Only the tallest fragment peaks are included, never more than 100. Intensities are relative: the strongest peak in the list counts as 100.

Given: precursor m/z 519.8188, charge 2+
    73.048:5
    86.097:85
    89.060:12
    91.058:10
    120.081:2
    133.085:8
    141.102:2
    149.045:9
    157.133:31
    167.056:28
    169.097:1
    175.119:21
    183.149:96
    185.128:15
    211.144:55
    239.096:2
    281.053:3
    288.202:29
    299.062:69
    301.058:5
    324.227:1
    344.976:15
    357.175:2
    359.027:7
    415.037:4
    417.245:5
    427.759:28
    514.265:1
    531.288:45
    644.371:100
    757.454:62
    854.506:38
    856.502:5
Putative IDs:
  LAPLINELR, 99%
Modifications: none | Molecular formula: C47H83N13O13 | Monoisotopic mass: 1037.6233 Da | Explained intensity: 77% | Cleavages seen: 7 of 8 | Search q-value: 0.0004 | Protein: Intraflagellar transport protein 81 homolog (LMXM_33_0230, E9B4J1) | Organism: Leishmania mexicana | Observed mass: 1037.623 Da | Order not fixed by the main ion series: L1-A2
Fragment annotation:
86.097	imm. L/I
141.102	int. AP-CO
157.133	a2
169.097	int. AP
175.119	y1
183.149	int. PL-CO
185.128	b2
211.144	int. PL
288.202	y2
324.227	int. PLI
357.175	int. INE
417.245	y3
427.759	y7^2
514.265	y4-NH3
531.288	y4
644.371	y5
757.454	y6
854.506	y7

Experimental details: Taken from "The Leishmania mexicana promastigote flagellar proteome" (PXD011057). The sample originates from Leishmania mexicana MHOM/GT/2001/U1103. Conditions of this sample: run type: fraction series; time: promastigote stage; material: deflagellated cell bodies; extract: detergent-soluble (1% octylglucoside supernatant); fraction: gel slice 3. The peptides result from digestion with trypsin. Data were collected on Q Exactive.